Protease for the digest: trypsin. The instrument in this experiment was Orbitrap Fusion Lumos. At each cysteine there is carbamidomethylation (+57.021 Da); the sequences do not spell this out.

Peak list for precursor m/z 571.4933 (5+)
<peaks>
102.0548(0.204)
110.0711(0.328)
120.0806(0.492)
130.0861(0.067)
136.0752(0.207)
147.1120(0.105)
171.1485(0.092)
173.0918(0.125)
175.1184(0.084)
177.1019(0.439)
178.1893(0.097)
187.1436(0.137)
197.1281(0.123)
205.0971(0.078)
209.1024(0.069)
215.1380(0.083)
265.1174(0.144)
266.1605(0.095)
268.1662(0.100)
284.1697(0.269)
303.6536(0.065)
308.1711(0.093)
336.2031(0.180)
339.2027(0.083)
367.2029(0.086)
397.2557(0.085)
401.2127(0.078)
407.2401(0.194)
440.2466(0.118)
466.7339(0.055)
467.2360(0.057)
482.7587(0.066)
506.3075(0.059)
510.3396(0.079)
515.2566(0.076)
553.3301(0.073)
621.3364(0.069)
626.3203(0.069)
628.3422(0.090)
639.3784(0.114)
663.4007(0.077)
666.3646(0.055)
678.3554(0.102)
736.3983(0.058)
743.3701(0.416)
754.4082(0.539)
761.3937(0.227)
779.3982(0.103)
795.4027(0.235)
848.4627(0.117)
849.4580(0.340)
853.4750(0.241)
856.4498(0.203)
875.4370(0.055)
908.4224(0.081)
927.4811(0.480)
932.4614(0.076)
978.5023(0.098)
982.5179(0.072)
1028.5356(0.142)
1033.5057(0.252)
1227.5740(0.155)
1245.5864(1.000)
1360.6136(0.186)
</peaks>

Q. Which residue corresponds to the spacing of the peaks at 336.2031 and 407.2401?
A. The match is alanine (A): gap 71.0370, residue mass 71.0371.

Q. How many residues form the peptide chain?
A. It has 27 residues.

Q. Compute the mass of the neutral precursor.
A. With 1.00728 as the proton mass, (m/z − 1.00728) × 5 = 2852.430 Da.

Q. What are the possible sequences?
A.
1. VVHAVDGTAENGIHPLSSSEVDELIHK [very high]

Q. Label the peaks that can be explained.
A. {"E immonium": 102.0548, "H immonium": 110.0711, "y1-NH3": 130.0861, "y1": 147.1120, "a2": 171.1485, "y2-H2O": 266.1605, "y2": 284.1697, "VHA internal": 308.1711, "b3": 336.2031, "y3": 397.2557, "b4": 407.2401, "y8-H2O++": 482.7587, "b5": 506.3075, "y4": 510.3396, "b6": 621.3364, "y5": 639.3784, "b7": 678.3554, "y6-H2O": 736.3983, "y6": 754.4082, "b8-H2O": 761.3937, "b8": 779.3982, "y7": 853.4750, "y8": 982.5179}

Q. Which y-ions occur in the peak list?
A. y1, y2, y3, y4, y5, y6, y7 and y8.